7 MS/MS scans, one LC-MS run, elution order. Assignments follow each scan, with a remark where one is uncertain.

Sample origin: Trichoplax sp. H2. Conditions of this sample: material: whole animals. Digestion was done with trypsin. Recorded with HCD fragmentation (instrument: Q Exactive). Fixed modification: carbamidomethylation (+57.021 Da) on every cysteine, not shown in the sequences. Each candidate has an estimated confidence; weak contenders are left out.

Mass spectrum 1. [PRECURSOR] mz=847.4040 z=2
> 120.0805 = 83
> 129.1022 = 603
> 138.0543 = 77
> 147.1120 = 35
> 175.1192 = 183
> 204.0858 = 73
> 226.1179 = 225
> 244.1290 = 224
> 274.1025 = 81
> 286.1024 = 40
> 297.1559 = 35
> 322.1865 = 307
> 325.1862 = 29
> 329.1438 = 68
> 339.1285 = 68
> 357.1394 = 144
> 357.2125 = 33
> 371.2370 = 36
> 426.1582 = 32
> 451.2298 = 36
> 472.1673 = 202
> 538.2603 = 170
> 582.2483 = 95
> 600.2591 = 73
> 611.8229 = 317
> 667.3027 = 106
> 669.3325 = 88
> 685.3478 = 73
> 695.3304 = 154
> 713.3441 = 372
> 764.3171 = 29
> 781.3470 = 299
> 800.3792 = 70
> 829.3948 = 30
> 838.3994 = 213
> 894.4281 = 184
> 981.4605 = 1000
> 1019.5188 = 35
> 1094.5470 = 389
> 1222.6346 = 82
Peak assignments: [(175.1192, "y1"), (322.1865, "y2"), (451.2298, "y3"), (538.2603, "y4"), (667.3027, "y5"), (781.3470, "y6"), (894.4281, "y7"), (981.4605, "y8"), (1094.5470, "y9"), (1222.6346, "y10"), (611.8229, "y10++"), (669.3325, "y11++"), (286.1024, "b3"), (357.1394, "b4"), (472.1673, "b5"), (600.2591, "b6"), (713.3441, "b7"), (800.3792, "b8"), (764.3171, "y6-NH3"), (339.1285, "b4-H2O"), (582.2483, "b6-H2O"), (695.3304, "b7-H2O"), (329.1438, "a4"), (685.3478, "a7"), (838.3994, "precursor-H2O++"), (244.1290, "internal DK"), (274.1025, "internal SAD"), (357.2125, "internal DKI"), (120.0805, "imm F")]
Candidate peptides:
1. (-17.03)-QSSADKISLNESEFR, 0.99
Bond coverage: 12 of 14; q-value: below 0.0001; Order not fixed by the main ion series: Q1-S3

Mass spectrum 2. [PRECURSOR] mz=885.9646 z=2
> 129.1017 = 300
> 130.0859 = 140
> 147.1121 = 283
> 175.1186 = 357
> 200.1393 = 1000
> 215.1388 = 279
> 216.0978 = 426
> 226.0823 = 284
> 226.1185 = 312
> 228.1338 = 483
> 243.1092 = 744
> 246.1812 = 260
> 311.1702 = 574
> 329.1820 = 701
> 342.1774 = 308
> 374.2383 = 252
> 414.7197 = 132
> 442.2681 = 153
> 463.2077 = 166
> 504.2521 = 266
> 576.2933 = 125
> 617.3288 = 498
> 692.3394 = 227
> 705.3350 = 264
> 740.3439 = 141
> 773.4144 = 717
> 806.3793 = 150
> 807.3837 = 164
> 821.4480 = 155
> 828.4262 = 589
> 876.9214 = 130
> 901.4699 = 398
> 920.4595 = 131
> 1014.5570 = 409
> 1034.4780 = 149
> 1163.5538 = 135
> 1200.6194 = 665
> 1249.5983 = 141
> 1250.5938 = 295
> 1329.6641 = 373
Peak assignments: [(147.1121, "y1"), (374.2383, "y3"), (617.3288, "y5"), (773.4144, "y7"), (901.4699, "y8"), (1014.5570, "y9"), (1200.6194, "y11"), (1329.6641, "y12"), (215.1388, "b2"), (329.1820, "b3"), (442.2681, "b4"), (129.1017, "y1-H2O"), (130.0859, "y1-NH3"), (311.1702, "b3-H2O"), (740.3439, "b7-NH3"), (200.1393, "internal NL-CO"), (216.0978, "internal TN"), (228.1338, "internal NL")]
Candidate peptides:
1. ITNLEGELQGVNENLK, 0.99
Bond coverage: 10 of 15; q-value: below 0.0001; Order not fixed by the main ion series: I1-T2, G6-E7, G10-V11, N12-E13, N14-L15

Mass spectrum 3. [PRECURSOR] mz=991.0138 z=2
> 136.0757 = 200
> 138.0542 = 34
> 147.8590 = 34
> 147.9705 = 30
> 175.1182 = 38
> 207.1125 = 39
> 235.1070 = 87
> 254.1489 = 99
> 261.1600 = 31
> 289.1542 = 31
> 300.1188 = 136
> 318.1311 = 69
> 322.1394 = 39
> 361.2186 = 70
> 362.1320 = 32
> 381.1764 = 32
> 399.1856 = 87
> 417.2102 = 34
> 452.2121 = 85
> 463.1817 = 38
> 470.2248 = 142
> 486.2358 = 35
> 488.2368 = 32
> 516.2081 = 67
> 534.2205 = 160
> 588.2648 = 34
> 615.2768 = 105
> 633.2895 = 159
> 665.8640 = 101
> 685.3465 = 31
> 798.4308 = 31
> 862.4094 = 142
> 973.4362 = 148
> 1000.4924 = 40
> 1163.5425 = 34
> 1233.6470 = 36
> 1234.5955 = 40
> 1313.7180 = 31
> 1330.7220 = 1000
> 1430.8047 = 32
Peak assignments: [(1330.7220, "y13"), (665.8640, "y13++"), (235.1070, "b2"), (322.1394, "b3"), (534.2205, "b5-H2O"), (633.2895, "b6-H2O"), (207.1125, "a2"), (254.1489, "internal VPG"), (300.1188, "internal SET-H2O"), (318.1311, "internal SET"), (136.0757, "imm Y")]
Candidate peptides:
1. AYSETVPGTTTQVLSDIAK, 0.60

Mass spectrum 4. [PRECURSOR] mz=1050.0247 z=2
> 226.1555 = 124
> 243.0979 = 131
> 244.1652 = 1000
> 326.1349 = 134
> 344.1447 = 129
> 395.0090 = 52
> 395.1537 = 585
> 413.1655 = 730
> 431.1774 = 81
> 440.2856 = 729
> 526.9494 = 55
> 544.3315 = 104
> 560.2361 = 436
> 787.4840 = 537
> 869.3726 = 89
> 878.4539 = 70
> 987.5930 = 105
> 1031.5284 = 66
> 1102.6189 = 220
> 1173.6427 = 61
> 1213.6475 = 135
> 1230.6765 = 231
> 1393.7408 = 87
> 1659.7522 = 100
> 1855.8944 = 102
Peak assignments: [(244.1652, "y2"), (440.2856, "y4"), (787.4840, "y7"), (987.5930, "y9"), (1102.6189, "y10"), (1230.6765, "y11"), (1393.7408, "y12"), (878.4539, "y15++"), (243.0979, "b2"), (344.1447, "b3"), (431.1774, "b4"), (869.3726, "b7"), (1659.7522, "b14"), (1855.8944, "b16"), (226.1555, "y2-H2O"), (1213.6475, "y11-NH3"), (326.1349, "b3-H2O"), (413.1655, "b4-H2O"), (560.2361, "b5-H2O")]
Candidate peptides:
1. (+42.01)-AETSFQYQDSLPHLPVPK, 0.99
Bond coverage: 10 of 17; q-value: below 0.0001; Order not fixed by the main ion series: A1-E2, F5-Q6, S10-L11, P12-L14, P15-V16, P17-K18

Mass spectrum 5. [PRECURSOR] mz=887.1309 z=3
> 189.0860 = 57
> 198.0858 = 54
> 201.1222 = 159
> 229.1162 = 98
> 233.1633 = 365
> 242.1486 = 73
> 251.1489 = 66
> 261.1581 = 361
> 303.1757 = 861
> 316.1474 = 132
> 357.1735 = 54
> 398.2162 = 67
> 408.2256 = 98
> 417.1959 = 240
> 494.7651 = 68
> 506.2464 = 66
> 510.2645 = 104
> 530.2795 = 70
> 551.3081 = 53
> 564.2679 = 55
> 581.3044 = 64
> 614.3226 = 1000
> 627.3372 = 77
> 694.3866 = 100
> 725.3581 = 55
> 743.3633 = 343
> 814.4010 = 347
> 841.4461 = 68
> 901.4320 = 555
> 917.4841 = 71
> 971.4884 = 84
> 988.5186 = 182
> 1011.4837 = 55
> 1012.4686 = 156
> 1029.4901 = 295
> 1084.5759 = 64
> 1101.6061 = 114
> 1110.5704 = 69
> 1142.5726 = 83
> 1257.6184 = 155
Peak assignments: [(303.1757, "y2"), (614.3226, "y5"), (743.3633, "y6"), (814.4010, "y7"), (901.4320, "y8"), (1029.4901, "y9"), (1142.5726, "y10"), (261.1581, "b2"), (408.2256, "b3"), (917.4841, "b8"), (988.5186, "b9"), (1101.6061, "b10"), (725.3581, "y6-H2O"), (1011.4837, "y9-H2O"), (1012.4686, "y9-NH3"), (506.2464, "y9-H2O++"), (971.4884, "b9-NH3"), (1084.5759, "b10-NH3"), (233.1633, "a2"), (189.0860, "internal TS"), (201.1222, "internal SI"), (229.1162, "internal ID"), (242.1486, "internal IQ"), (316.1474, "internal SID"), (357.1735, "internal DIQ"), (417.1959, "internal TSID"), (510.2645, "internal PANNL"), (581.3044, "internal PANNLA")]
Candidate peptides:
1. FIFPANNLAITSIDIQSAEPVDQR, 0.99
Bond coverage: 12 of 23; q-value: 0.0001; Order not fixed by the main ion series: F1-I2, P4-L8, T11-D14, P20-D22, Q23-R24

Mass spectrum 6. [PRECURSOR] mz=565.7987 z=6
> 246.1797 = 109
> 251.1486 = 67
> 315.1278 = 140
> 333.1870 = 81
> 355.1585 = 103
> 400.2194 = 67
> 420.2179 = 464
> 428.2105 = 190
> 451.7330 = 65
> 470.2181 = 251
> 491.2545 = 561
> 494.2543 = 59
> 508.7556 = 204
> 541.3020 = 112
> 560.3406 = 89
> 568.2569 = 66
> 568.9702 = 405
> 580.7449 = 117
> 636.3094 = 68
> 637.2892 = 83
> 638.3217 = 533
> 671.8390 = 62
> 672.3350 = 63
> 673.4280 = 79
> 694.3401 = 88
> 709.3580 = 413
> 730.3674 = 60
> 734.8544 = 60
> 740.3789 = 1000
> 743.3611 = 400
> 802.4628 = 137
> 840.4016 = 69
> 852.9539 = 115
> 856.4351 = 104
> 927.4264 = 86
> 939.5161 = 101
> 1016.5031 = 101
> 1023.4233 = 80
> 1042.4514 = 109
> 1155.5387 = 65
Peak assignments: [(246.1797, "y2"), (560.3406, "y5"), (673.4280, "y6"), (802.4628, "y7"), (939.5161, "y8"), (740.3789, "y12++"), (852.9539, "y14++"), (568.9702, "y14+++"), (491.2545, "b14+++"), (355.1585, "internal PEQ")]
Candidate peptides:
1. SIVLLHACAHNPTGVDPKPEQWHEISQVVK, 0.90
Bond coverage: 8 of 29; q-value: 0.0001; Order not fixed by the main ion series: S1-G14, V15-D16, P17-K18, P19-W22, S26-V28, V29-K30
Probable second peptide in the scan: DAAGLILDSMAFASTGR/3 at m/z 565.95, with b4 315.1278, y3 333.1870, y4 420.2179, b5 428.2105, y6 638.3217, y7 709.3580, y8 840.4016, b9 856.4351, y9 927.4264, y10 1042.4514, y11 1155.5387

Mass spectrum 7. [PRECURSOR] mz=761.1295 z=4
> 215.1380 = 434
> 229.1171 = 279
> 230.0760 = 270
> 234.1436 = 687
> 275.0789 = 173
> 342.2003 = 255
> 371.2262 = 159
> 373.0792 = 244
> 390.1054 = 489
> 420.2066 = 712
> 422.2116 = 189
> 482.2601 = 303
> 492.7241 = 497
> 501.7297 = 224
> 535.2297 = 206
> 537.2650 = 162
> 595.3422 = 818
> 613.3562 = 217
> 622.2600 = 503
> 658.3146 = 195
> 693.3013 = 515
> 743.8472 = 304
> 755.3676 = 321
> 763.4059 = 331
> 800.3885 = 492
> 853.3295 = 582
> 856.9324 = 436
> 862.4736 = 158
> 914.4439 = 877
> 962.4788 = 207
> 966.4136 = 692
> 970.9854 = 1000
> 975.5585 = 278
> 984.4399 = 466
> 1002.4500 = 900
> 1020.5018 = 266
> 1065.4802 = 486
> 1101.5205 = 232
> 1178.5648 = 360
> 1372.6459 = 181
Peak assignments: [(234.1436, "y2"), (420.2066, "y4"), (535.2297, "y5"), (622.2600, "y6"), (693.3013, "y7"), (853.3295, "y8"), (966.4136, "y9"), (1065.4802, "y10"), (1178.5648, "y11"), (658.3146, "y12++"), (1372.6459, "y13"), (743.8472, "y14++"), (800.3885, "y15++"), (856.9324, "y16++"), (914.4439, "y17++"), (970.9854, "y18++"), (371.2262, "b3"), (613.3562, "b5"), (1002.4500, "b8"), (501.7297, "b8++"), (1101.5205, "b9"), (962.4788, "y18-NH3++"), (482.2601, "b4-H2O"), (595.3422, "b5-H2O"), (755.3676, "b6-H2O"), (984.4399, "b8-H2O"), (492.7241, "b8-H2O++"), (215.1380, "a2"), (229.1171, "internal LD"), (230.0760, "internal ND"), (275.0789, "internal CN"), (342.2003, "internal LDL"), (390.1054, "internal CND"), (422.2116, "internal LNGH")]
Candidate peptides:
1. ELKEICNDVLDLLNGHLVLCASDGESK, 0.99
Bond coverage: 19 of 26; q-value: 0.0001; Order not fixed by the main ion series: E1-K3, E4-I5, C6-D8, G24-E25, S26-K27